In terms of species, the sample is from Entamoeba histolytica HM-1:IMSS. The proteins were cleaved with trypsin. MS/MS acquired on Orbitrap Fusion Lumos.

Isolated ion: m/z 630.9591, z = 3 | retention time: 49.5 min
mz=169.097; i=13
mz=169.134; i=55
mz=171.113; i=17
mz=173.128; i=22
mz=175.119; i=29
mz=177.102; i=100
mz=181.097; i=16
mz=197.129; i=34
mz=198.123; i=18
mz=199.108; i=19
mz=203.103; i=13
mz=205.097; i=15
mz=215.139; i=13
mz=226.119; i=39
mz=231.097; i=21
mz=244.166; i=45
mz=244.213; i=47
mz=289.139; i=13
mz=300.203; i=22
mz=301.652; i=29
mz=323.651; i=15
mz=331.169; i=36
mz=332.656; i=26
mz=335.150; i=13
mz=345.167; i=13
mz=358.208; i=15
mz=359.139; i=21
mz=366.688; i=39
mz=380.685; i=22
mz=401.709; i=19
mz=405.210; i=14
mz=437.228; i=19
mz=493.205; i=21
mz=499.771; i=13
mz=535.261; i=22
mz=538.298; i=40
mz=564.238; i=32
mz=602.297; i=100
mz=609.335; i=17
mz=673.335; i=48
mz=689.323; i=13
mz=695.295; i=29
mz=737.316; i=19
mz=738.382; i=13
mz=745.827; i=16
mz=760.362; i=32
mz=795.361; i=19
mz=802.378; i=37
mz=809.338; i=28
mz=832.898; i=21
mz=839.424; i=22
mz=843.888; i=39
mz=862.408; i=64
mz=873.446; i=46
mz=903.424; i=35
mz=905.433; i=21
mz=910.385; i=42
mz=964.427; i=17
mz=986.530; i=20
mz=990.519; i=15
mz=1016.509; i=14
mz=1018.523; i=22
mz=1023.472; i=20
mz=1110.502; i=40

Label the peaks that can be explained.
y1 (175.119), y2 (335.150), y4 (535.261), y5 (695.295), y6 (809.338), y7 (910.385), y8 (1023.472), y9 (1110.502), y12^2 (745.827), y13^2 (795.361), y14^2 (843.888), b2 (205.097), y12-NH3^2 (737.316), a2 (177.102)

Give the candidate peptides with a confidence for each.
{"GFPVENHSLTNC(cam)SIC(cam)R": "99%"}

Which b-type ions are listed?
b2.

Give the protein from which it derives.
Rhodanese domain-containing protein (EHI_177300, C4LY34), residues 403 to 418.